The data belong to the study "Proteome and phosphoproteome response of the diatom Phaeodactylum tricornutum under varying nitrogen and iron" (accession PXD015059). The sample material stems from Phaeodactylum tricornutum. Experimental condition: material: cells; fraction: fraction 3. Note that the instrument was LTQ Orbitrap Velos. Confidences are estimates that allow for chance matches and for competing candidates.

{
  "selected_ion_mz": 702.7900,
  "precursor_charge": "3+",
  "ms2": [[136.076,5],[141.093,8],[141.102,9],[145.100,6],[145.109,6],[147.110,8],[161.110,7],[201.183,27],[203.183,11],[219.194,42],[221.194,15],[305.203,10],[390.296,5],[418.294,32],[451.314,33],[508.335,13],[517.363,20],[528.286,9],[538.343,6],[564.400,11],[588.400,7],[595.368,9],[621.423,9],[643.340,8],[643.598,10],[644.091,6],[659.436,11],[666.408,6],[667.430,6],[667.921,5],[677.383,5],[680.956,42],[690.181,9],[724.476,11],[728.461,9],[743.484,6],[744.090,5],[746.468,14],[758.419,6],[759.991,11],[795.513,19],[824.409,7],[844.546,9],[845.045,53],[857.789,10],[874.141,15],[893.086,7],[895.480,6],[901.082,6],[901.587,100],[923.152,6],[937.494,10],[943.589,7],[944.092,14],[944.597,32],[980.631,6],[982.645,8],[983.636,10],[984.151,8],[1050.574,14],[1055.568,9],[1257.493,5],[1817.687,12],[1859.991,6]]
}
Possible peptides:
  [iTRAQ8plex]-IVAASPPLK[iTRAQ8plex]LGK[iTRAQ8plex] - near certain
PTMs: an iTRAQ 8-plex tag on the N-terminus, an iTRAQ 8-plex tag on K9 and an iTRAQ 8-plex tag on K12
Matched intensity: 34%
Backbone bonds with an ion: 8 of 11
Neutral mass: 2105.348 Da
Peak labels:
845.045 → y11 2+
680.956 → y7 2+
451.314 → y1
418.294 → b1
517.363 → b2
795.513 → y10 2+
746.468 → b5
508.335 → y2
759.991 → y9 2+
659.436 → b4
724.476 → y8 2+
621.423 → y3
728.461 → b5-H2O
588.400 → b3
743.484 → b9 2+
390.296 → a1